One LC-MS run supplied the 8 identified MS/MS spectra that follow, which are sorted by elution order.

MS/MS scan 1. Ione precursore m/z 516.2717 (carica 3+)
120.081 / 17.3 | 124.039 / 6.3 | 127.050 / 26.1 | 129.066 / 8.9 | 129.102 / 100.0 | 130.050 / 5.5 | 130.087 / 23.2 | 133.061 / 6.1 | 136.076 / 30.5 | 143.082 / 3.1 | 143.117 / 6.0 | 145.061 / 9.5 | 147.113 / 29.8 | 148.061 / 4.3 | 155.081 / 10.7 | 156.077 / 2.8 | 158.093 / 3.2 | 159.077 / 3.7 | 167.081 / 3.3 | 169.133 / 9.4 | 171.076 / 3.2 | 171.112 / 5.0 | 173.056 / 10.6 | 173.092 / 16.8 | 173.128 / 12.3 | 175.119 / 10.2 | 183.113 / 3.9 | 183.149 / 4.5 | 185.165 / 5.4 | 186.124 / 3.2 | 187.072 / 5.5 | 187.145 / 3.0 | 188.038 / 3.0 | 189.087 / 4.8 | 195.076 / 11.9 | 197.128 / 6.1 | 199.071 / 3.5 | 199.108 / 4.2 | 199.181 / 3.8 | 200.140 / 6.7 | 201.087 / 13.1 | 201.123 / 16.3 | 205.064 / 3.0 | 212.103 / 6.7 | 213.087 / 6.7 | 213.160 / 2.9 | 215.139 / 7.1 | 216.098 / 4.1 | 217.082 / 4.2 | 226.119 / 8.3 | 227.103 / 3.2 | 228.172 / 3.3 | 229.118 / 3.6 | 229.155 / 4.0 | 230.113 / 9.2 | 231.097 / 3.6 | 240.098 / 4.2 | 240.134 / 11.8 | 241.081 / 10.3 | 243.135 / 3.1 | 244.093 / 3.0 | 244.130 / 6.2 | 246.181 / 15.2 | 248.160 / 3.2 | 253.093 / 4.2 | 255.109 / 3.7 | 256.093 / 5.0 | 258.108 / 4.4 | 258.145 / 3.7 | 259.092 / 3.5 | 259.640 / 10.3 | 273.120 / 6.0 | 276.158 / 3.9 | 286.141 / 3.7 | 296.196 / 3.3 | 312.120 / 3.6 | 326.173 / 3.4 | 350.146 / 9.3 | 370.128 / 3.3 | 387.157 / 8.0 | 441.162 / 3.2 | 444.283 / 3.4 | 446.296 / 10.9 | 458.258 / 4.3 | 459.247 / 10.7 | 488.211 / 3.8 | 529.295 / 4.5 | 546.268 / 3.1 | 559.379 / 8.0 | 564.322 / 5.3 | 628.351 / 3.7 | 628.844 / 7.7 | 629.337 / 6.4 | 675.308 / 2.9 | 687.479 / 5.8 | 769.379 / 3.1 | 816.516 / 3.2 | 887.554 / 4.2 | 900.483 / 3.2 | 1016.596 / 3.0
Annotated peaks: {"147.113": "y1", "246.181": "y2", "446.296": "y4", "559.379": "y5", "687.479": "y6", "816.516": "y7", "887.554": "y8", "444.283": "y8^2", "1016.596": "y9", "173.056": "b2", "129.102": "y1-H2O", "130.087": "y1-NH3", "228.172": "y2-H2O", "229.155": "y2-NH3", "215.139": "y4-NH3^2", "564.322": "y10-H2O^2", "628.351": "y11-H2O^2", "628.844": "y11-NH3^2", "256.093": "b3-H2O", "145.061": "a2", "458.258": "int EKIS"}
Sequences that fit:
- GDTQEEAEKISIVK, 99%
Calculated mass: 1545.7886 Da; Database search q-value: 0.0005

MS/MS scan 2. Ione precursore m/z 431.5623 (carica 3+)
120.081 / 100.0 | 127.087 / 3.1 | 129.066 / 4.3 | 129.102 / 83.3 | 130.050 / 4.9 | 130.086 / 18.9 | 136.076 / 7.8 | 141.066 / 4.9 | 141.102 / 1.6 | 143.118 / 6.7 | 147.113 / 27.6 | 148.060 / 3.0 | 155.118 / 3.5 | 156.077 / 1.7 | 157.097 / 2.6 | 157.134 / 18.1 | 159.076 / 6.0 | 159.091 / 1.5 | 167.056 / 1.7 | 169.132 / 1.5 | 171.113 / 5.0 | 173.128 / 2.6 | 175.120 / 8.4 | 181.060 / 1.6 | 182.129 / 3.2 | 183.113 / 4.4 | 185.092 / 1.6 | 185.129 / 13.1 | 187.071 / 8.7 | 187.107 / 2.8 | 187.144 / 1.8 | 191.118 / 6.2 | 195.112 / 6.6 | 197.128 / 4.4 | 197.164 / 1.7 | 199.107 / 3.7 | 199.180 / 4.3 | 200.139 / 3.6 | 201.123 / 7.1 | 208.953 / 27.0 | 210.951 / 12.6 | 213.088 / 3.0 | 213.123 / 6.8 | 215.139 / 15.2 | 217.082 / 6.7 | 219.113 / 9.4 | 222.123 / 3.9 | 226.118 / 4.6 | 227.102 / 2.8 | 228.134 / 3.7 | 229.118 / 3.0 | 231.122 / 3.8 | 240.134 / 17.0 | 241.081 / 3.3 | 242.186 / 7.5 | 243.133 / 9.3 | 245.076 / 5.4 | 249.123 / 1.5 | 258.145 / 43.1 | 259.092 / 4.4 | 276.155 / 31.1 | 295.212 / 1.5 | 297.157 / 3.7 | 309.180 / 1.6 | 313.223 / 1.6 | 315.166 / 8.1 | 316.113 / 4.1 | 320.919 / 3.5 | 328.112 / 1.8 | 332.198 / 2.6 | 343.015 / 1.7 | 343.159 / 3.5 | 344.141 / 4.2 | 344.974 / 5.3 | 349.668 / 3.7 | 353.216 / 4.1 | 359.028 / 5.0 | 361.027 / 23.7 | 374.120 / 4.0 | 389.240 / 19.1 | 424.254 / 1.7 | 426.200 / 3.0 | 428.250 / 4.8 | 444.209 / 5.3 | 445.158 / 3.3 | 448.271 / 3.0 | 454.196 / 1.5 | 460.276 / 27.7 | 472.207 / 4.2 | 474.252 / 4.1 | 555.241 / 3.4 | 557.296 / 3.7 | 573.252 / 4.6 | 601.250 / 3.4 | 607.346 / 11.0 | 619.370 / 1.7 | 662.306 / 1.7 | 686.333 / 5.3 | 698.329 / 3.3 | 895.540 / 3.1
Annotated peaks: {"147.113": "y1", "276.155": "y2", "389.240": "y3", "460.276": "y4", "607.346": "y5", "242.186": "b2", "313.223": "b3", "428.250": "b4", "557.296": "b5", "686.333": "b6", "129.102": "y1-H2O", "130.086": "y1-NH3", "258.145": "y2-H2O", "295.212": "b3-H2O", "444.209": "b8-NH3^2", "315.166": "int KAD", "316.113": "int ADE", "332.198": "int FAI", "374.120": "int DEE", "445.158": "int ADEE", "120.081": "Imm-F"}
Sequences that fit:
- LKADEEFAIEK, 99%
Calculated mass: 1291.6660 Da; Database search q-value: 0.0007

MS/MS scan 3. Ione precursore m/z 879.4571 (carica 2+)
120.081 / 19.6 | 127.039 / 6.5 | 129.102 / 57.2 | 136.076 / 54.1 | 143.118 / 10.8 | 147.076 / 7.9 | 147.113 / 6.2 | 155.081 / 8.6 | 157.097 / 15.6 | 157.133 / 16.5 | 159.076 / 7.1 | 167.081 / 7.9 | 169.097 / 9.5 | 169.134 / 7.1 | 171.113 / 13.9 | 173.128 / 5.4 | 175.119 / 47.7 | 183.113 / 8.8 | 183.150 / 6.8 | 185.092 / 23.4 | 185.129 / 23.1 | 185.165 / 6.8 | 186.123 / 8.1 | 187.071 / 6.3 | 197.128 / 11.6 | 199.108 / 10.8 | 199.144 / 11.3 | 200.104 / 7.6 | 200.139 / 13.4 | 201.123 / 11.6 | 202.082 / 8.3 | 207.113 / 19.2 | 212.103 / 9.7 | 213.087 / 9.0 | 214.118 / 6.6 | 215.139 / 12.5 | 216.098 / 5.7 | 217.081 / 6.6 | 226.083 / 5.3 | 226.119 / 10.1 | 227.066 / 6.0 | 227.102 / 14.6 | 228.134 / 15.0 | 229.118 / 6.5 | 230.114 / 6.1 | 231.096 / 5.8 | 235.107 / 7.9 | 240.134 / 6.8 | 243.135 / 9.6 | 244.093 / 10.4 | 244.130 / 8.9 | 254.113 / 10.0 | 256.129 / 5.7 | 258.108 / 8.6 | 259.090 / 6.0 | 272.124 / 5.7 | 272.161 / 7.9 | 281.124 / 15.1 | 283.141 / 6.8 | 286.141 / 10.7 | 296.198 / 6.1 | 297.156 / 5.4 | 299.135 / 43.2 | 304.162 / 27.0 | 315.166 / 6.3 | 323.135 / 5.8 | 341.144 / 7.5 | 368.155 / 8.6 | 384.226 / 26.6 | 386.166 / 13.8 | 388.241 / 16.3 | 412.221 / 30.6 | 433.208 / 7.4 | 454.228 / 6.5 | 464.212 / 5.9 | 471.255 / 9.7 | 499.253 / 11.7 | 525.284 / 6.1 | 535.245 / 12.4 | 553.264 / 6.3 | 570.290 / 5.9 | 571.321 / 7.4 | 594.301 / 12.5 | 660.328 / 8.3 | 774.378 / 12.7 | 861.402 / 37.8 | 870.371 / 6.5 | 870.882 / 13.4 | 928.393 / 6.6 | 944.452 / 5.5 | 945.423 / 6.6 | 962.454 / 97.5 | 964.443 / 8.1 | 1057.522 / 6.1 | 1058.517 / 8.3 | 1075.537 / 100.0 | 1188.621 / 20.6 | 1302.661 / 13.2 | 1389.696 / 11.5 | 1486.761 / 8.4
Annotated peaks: {"175.119": "y1", "304.162": "y2", "433.208": "y3", "660.328": "y5", "774.378": "y6", "861.402": "y7", "962.454": "y8", "1075.537": "y9", "1188.621": "y10", "1302.661": "y11", "1389.696": "y12", "1486.761": "y13", "185.129": "b2", "272.161": "b3", "570.290": "b6", "944.452": "y8-H2O", "945.423": "y8-NH3", "1057.522": "y9-H2O", "1058.517": "y9-NH3", "553.264": "b6-NH3", "157.133": "a2", "254.113": "int SPS-H2O", "256.129": "int ASP", "272.124": "int SPS", "281.124": "int PSN-H2O", "297.156": "int SNI-H2O", "299.135": "int PSN", "315.166": "int SNI", "386.166": "int SPSN", "412.221": "int PSNI"}
Sequences that fit:
- LASPSNIITSNNLEER, 99%
Calculated mass: 1756.8955 Da; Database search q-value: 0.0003

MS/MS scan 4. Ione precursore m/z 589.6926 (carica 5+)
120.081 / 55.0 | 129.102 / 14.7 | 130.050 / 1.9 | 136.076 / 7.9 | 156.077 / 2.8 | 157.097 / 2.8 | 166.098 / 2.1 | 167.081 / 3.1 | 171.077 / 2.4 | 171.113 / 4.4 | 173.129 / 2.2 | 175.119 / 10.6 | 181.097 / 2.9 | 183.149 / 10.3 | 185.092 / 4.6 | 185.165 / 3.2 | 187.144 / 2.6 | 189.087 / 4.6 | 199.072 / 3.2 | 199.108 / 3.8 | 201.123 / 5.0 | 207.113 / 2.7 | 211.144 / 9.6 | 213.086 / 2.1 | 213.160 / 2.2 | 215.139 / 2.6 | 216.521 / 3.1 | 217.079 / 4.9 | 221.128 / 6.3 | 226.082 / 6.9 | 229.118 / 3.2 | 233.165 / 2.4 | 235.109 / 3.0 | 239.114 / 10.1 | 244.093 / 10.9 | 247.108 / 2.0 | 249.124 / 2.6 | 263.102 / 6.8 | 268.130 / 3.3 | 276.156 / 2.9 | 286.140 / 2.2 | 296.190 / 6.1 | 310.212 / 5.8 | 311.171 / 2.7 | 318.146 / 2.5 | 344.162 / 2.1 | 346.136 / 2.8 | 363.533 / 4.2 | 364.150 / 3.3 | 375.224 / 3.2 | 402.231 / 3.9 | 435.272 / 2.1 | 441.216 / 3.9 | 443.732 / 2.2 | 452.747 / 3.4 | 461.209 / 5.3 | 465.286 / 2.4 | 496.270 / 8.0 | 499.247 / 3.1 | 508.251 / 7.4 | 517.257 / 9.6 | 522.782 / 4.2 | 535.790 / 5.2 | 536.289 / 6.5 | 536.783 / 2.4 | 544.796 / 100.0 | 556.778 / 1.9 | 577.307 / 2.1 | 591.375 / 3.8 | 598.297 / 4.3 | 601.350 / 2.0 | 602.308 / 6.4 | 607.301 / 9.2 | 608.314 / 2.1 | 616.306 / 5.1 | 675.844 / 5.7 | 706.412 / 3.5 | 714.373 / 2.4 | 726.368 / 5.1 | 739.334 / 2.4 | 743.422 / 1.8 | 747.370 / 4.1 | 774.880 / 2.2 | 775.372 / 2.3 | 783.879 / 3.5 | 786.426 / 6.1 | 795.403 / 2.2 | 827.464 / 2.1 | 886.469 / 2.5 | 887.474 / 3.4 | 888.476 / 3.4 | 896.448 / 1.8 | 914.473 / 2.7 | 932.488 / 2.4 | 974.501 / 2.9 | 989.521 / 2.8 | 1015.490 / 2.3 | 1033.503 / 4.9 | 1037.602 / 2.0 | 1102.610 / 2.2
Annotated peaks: {"175.119": "y1", "435.272": "y3", "591.375": "y4", "296.190": "y4^2", "402.231": "y6^2", "452.747": "y7^2", "496.270": "y8^2", "544.796": "y9^2", "363.533": "y9^3", "602.308": "y10^2", "675.844": "y11^2", "726.368": "y12^2", "783.879": "y13^2", "239.114": "b2", "199.108": "b5^3", "1033.503": "b9", "517.257": "b9^2", "616.306": "b11^2", "786.426": "y6-NH3", "887.474": "y7-NH3", "974.501": "y8-NH3", "535.790": "y9-H2O^2", "536.289": "y9-NH3^2", "774.880": "y13-H2O^2", "775.372": "y13-NH3^2", "577.307": "b5-H2O", "714.373": "b6-H2O", "443.732": "b8-H2O^2", "1015.490": "b9-H2O", "508.251": "b9-H2O^2", "556.778": "b10-H2O^2", "607.301": "b11-H2O^2", "157.097": "int PS-CO", "167.081": "int PS-H2O", "171.077": "int ST-H2O", "185.092": "int PS", "187.144": "int TL-CO", "189.087": "int ST", "213.086": "int DP", "215.139": "int TL", "221.128": "int TF-CO", "235.109": "int FD-CO", "249.124": "int TF", "263.102": "int FD", "268.130": "int PST-H2O", "286.140": "int PST", "364.150": "int TFD", "120.081": "Imm-F", "888.476": "y7-NH3 13C"}
Sequences that fit:
- HTLKDHTAEPTFDTFDPSTPDRLFR, 99%
Calculated mass: 2943.4151 Da; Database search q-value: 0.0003

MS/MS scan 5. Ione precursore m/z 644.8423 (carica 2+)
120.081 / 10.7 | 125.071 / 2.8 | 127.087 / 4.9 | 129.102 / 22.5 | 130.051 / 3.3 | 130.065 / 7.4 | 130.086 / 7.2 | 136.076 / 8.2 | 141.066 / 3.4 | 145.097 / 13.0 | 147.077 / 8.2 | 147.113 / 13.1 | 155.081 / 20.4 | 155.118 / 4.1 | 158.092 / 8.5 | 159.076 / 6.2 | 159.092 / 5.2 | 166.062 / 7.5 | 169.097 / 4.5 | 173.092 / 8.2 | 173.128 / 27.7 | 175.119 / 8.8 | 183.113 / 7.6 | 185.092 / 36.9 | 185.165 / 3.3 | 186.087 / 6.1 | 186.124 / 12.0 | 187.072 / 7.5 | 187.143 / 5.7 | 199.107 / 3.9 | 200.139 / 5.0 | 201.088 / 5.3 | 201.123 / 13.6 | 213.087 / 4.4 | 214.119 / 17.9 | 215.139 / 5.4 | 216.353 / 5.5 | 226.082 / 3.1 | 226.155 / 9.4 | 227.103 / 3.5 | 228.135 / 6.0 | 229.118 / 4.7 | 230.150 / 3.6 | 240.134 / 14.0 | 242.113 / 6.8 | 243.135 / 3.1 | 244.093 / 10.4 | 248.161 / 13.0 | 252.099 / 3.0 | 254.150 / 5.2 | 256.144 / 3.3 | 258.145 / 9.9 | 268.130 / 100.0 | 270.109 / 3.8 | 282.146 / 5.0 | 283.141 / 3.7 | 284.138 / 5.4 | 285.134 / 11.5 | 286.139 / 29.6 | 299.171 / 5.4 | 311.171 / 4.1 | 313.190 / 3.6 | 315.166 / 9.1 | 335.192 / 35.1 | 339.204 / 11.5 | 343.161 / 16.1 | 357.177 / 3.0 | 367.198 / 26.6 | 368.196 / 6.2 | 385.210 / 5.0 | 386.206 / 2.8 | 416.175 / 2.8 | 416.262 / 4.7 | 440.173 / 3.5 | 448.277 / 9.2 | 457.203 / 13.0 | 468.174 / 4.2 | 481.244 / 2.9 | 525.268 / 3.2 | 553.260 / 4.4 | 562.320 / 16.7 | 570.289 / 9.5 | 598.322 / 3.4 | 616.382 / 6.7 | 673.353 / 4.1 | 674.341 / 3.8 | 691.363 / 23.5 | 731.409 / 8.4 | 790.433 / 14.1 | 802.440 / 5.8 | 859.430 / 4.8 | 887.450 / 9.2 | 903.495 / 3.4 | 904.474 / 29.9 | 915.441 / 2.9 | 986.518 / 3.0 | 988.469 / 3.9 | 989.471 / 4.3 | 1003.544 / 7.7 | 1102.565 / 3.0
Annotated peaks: {"147.113": "y1", "248.161": "y2", "335.192": "y3", "448.277": "y4", "562.320": "y5", "691.363": "y6", "790.433": "y7", "904.474": "y8", "1003.544": "y9", "185.092": "b2", "286.139": "b3", "385.210": "b4", "598.322": "b6", "129.102": "y1-H2O", "130.086": "y1-NH3", "230.150": "y2-H2O", "673.353": "y6-H2O", "674.341": "y6-NH3", "887.450": "y8-NH3", "986.518": "y9-NH3", "268.130": "b3-H2O", "367.198": "b4-H2O", "481.244": "b5-H2O", "258.145": "a3", "145.097": "int AT-CO", "155.081": "int AT-H2O", "173.092": "int AT", "173.128": "int TV-CO", "183.113": "int TV-H2O", "186.124": "int VN-CO", "200.139": "int NI-CO", "201.123": "int TV", "214.119": "int VN", "226.082": "int EN-H2O", "228.135": "int NI", "229.118": "int VE", "244.093": "int EN", "313.190": "int VNV", "315.166": "int TVN", "343.161": "int NVE", "357.177": "int ENI", "386.206": "int ATVN", "457.203": "int NVEN"}
Sequences that fit:
- [+42.0106]-AATVNVENISTK, 99%
Calculated mass: 1287.6670 Da; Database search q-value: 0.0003

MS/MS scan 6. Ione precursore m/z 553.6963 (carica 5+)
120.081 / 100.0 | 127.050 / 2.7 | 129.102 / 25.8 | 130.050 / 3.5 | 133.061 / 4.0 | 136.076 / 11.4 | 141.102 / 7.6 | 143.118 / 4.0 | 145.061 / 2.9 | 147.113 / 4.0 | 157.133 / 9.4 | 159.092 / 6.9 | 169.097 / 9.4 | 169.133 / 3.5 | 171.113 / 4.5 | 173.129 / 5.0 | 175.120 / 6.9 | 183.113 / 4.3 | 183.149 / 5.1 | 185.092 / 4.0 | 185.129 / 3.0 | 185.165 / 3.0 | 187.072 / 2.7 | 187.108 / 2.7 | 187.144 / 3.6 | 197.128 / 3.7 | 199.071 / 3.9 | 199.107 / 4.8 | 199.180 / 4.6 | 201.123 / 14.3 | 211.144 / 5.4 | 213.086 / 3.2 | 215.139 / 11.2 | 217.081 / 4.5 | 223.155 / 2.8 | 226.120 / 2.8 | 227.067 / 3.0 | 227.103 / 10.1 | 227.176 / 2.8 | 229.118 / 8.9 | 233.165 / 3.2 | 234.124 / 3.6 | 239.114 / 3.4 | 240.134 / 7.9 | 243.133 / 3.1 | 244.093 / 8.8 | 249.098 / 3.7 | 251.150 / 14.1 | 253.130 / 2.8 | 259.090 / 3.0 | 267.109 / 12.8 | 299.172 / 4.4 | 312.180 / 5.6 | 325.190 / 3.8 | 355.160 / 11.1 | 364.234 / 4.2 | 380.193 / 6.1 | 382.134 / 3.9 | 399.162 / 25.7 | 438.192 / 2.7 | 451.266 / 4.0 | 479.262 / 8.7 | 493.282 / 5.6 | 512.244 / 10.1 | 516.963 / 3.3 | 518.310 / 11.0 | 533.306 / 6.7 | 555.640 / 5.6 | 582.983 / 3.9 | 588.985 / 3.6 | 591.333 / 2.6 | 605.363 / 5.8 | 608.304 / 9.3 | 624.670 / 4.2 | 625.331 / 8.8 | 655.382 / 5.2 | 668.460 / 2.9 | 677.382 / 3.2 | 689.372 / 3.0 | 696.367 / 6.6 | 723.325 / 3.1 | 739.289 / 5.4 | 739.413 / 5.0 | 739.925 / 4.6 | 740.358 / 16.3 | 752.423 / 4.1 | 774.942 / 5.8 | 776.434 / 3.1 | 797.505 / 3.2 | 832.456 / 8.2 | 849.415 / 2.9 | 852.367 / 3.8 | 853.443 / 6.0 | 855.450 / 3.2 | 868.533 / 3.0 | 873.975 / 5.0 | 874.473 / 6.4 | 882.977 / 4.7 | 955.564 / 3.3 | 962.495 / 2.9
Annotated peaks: {"133.061": "y1", "399.162": "y3", "512.244": "y4", "625.331": "y5", "740.358": "y6", "853.443": "y7", "171.113": "b2", "299.172": "b3", "868.533": "b8", "955.564": "b9", "655.382": "b12^2", "493.282": "b14^3", "774.942": "b15^2", "516.963": "b15^3", "832.456": "b16^2", "882.977": "b17^2", "588.985": "b17^3", "244.093": "y2-H2O", "382.134": "y3-NH3", "608.304": "y5-NH3", "723.325": "y6-NH3", "873.975": "b17-H2O^2", "874.473": "b17-NH3^2", "143.118": "a2", "240.134": "int PAA", "355.160": "int PAAD", "364.234": "int LLH", "380.193": "int LHE", "479.262": "int DLLH", "120.081": "Imm-F"}
Sequences that fit:
- LGQKKLEASKPEPAADTFLDLLHEN, 99%
Calculated mass: 2763.4443 Da; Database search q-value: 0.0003

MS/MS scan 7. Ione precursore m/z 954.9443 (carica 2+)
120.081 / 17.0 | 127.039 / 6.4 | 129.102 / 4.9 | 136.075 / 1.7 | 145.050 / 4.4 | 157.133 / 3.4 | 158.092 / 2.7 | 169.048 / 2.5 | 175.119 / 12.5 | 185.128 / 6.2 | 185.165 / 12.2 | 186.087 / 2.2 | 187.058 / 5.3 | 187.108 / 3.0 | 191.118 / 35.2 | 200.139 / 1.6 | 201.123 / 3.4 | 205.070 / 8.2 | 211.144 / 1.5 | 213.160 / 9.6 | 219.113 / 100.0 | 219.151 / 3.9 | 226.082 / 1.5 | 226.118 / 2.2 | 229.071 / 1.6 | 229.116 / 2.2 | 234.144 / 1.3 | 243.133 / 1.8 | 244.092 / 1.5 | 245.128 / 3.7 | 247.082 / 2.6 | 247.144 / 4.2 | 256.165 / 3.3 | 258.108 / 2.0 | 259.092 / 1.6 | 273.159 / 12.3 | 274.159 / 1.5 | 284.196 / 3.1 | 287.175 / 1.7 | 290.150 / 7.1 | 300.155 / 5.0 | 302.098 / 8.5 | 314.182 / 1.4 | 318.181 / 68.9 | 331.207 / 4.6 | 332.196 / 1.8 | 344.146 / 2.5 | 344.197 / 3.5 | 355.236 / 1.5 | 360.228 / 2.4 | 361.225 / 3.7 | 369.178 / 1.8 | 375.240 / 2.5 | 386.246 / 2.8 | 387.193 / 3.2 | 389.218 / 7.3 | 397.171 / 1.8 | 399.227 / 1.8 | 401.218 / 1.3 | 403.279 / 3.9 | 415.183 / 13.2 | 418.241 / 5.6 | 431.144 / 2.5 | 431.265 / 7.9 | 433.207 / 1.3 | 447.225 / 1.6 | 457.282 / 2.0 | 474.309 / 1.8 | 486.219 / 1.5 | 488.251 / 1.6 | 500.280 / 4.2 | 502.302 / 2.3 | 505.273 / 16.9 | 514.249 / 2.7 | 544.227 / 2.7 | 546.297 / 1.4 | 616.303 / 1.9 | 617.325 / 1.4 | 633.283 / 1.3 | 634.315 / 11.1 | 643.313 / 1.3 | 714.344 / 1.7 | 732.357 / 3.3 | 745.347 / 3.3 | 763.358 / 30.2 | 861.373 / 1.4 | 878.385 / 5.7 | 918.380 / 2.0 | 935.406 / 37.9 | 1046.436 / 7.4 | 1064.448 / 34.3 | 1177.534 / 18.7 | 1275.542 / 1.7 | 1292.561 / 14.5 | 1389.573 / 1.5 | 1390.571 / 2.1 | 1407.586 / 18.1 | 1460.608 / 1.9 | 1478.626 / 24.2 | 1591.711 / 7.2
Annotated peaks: {"175.119": "y1", "331.207": "y3", "418.241": "y4", "505.273": "y5", "634.315": "y6", "763.358": "y7", "878.385": "y8", "935.406": "y9", "1064.448": "y10", "1177.534": "y11", "1292.561": "y12", "1407.586": "y13", "1478.626": "y14", "1591.711": "y15", "219.113": "b2", "318.181": "b3", "431.265": "b4", "502.302": "b5", "617.325": "b6", "732.357": "b7", "158.092": "y1-NH3", "314.182": "y3-NH3", "401.218": "y4-NH3", "488.251": "y5-NH3", "616.303": "y6-H2O", "745.347": "y7-H2O", "918.380": "y9-NH3", "1046.436": "y10-H2O", "1275.542": "y12-NH3", "1389.573": "y13-H2O", "1390.571": "y13-NH3", "1460.608": "y14-H2O", "714.344": "b7-H2O", "191.118": "a2", "474.309": "a5", "157.133": "int IA-CO", "185.128": "int IA", "185.165": "int VI-CO", "201.123": "int DI-CO", "213.160": "int VI", "219.151": "int FV-CO", "229.116": "int DI", "243.133": "int IE", "247.144": "int FV", "259.092": "int EE", "284.196": "int VIA", "300.155": "int IAD", "302.098": "int ADD", "344.146": "int DDI", "360.228": "int FVI", "399.227": "int VIAD", "415.183": "int IADD", "431.144": "int EGDE", "120.081": "Imm-F"}
Sequences that fit:
- AFVIADDIEGDEESSGVR, 99%
Calculated mass: 1907.8749 Da; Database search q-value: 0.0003

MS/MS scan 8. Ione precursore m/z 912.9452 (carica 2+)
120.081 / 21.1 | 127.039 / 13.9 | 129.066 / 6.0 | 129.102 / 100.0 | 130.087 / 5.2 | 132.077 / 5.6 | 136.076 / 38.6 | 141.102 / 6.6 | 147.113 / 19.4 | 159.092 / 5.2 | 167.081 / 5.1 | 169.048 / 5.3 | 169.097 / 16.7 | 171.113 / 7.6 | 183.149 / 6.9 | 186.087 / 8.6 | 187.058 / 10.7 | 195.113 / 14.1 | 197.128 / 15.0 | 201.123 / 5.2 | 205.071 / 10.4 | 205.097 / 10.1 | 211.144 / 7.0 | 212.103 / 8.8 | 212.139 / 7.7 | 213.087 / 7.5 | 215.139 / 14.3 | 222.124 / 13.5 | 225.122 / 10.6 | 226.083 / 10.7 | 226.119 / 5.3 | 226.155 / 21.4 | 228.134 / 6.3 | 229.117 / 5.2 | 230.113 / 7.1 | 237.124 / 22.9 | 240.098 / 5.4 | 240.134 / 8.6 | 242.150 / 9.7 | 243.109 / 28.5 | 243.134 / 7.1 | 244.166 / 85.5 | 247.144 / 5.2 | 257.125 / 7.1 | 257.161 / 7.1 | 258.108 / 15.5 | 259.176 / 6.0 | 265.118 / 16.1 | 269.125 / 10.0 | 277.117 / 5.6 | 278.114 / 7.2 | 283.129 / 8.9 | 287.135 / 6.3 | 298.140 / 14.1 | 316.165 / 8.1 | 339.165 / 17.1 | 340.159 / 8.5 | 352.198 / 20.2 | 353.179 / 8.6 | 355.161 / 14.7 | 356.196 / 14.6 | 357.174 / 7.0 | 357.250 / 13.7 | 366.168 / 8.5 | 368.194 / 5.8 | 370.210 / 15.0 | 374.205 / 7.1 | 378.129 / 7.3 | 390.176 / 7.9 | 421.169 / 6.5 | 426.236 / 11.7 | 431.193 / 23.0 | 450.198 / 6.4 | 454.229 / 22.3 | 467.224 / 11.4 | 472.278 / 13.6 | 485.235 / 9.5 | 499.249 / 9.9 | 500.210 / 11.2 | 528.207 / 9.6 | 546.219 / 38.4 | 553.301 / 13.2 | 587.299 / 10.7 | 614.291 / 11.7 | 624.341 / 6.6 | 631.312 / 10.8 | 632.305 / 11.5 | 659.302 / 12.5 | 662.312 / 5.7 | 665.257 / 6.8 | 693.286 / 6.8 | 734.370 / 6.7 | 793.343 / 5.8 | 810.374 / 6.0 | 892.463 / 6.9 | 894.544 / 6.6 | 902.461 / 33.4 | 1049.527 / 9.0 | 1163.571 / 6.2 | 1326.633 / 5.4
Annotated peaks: {"147.113": "y1", "244.166": "y2", "357.250": "y3", "472.278": "y4", "587.299": "y5", "734.370": "y6", "902.461": "y8", "1049.527": "y9", "1163.571": "y10", "1326.633": "y11", "242.150": "b2", "370.210": "b3", "499.249": "b4", "662.312": "b5", "129.102": "y1-H2O", "130.087": "y1-NH3", "226.155": "y2-H2O", "225.122": "b2-NH3", "352.198": "b3-H2O", "353.179": "b3-NH3", "316.165": "int FPA", "378.129": "int FDD", "421.169": "int QEY", "431.193": "int PAFD", "546.219": "int PAFDD", "659.302": "int PAFDDL", "120.081": "Imm-F", "136.076": "Imm-Y"}
Sequences that fit:
- [+42.0106]-AKQEYNFPAFDDLPK, 99%
Calculated mass: 1823.8730 Da; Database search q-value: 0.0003

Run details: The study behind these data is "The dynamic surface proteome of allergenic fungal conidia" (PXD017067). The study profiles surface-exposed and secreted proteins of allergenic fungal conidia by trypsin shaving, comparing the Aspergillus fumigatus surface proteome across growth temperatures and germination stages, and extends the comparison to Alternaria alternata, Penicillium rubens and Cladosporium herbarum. The sample: organism: Alternaria alternata; material: resting conidia. Proteolysis: trypsin. The experiment used Q Exactive as its mass spectrometer.